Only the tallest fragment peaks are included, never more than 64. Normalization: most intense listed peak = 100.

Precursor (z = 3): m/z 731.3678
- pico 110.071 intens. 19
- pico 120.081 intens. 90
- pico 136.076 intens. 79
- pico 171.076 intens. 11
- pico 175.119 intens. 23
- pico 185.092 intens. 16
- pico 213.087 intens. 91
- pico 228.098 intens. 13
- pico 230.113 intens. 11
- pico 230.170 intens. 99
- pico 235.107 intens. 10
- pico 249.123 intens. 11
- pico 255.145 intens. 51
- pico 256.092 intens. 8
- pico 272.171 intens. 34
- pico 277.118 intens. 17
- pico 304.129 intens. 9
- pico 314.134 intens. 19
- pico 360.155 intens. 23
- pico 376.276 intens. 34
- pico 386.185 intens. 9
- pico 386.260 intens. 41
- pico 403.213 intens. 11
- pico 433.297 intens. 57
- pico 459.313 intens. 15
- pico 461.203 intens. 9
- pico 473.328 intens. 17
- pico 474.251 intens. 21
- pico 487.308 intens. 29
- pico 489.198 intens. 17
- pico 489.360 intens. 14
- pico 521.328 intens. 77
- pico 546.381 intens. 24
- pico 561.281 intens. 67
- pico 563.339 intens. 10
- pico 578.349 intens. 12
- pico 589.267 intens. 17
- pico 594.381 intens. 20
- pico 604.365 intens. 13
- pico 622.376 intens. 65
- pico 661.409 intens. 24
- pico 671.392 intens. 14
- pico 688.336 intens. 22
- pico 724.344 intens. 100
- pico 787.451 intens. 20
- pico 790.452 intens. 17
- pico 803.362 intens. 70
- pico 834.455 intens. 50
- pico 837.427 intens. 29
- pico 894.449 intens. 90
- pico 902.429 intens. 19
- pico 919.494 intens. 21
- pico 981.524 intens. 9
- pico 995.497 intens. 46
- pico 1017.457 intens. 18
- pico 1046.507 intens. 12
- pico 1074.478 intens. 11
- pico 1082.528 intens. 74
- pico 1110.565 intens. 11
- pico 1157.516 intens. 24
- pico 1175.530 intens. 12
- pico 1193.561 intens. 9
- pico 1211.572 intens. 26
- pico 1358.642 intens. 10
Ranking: {"YK[+229.1629]TPDFESTGLYSAMPR": "secure, 99%"}
PTMs: a TMT 6/10/11-plex tag on K2; Calculated monoisotopic mass: 2191.0822 Da; Share of listed intensity explained: 69%; Bonds covered: 14 of 16; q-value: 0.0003; Protein: Glycine amidinotransferase, mitochondrial (Gatm, Q9D964); Stretches of unproven order: Y1-K2, P4-D5
Identified fragments: 724.344 = y(6), 230.170 = cleaved tag, 213.087 = int(PD), 894.449 = y(8), 120.081 = imm. F, 136.076 = imm. Y, 521.328 = b(2), 1082.528 = y(10), 561.281 = y(5), 622.376 = b(3), 255.145 = y(2)-NH3, 834.455 = b(5), 995.497 = y(9), 272.171 = y(2), 837.427 = y(7), 1211.572 = y(11), 360.155 = int(PDF), 175.119 = y(1), 474.251 = y(4), 594.381 = a(3), 314.134 = int(TPD), 277.118 = int(FE), 489.198 = int(PDFE), 185.092 = int(PD-CO), 459.313 = int(K[+229.1629]T), 671.392 = int(K[+229.1629]TPD), 604.365 = b(3)-H2O, 1110.565 = b(7), 249.123 = int(FE-CO), 403.213 = y(3), 1358.642 = y(12), 1193.561 = y(11)-H2O, 386.185 = y(3)-NH3, 461.203 = int(TPDF), 981.524 = b(6)

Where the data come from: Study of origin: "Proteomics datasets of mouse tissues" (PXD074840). The sample was taken from Mus musculus. Tissue lysis in RIPA, acetone precipitation, trypsin digestion, TMT11plex labelling, ZIC-HILIC glycopeptide enrichment; Vanquish Neo nanoLC, Orbitrap Exploris 240, DDA stepped HCD. Recorded for this sample: strain: C57BL/6N; sex: male and female mixed in TMT set. Protein digestion was performed with trypsin. Fragmentation was carried out by HCD, with Orbitrap Exploris 240 as the instrument.